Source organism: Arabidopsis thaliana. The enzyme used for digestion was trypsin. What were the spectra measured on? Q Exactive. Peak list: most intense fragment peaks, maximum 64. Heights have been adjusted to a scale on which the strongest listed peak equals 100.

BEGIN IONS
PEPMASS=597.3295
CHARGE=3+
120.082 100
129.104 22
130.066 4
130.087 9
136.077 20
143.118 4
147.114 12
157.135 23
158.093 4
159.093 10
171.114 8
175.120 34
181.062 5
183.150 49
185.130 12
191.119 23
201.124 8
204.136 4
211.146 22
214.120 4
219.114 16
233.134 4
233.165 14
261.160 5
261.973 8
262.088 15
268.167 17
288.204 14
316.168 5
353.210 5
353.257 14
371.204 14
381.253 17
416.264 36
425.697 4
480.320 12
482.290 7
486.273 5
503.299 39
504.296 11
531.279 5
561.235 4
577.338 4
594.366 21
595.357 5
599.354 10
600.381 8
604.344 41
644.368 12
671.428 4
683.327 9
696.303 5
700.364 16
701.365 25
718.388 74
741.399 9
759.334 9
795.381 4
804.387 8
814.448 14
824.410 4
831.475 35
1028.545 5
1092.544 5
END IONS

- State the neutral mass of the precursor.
  It is 1788.967 Da, since (m/z − 1.00728) × 3 gives that value.

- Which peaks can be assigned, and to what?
  175.12 is y1 +R | 288.20 is y2 +I | 416.26 is y4 +GA | 503.30 is y5 +S | 604.34 is y6 +T | 718.39 is y7 +N | 831.48 is y8 +L | 1092.54 is y10 +NM(+15.99) | 219.11 is b2 +FA | 316.17 is b3 +P | 486.27 is b5 +IG | 599.35 is b6 +L | 158.09 is y1-NH3 | 701.37 is y7-NH3 | 814.45 is y8-NH3 | 191.12 is a2 | 143.12 is int IG-CO | 157.14 is int AI-CO | 171.11 is int IG | 183.15 is int PI-CO | 185.13 is int AI | 211.15 is int PI | 214.12 is int VN | 262.09 is int NM(+15.99) | 268.17 is int PIG | 381.25 is int PIGL | 480.32 is int PIGLV | 594.37 is int PIGLVN | 120.08 is Imm-F

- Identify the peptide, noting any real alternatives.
  FAPIGLVNM(+15.99)LNTSGAIR
P(correct): 99%
Alternative assignments: none

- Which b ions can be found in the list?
  b2, b3, b5 and b6.

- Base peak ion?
  What appears at m/z 120.082 is Imm-F, namely the immonium ion of phenylalanine.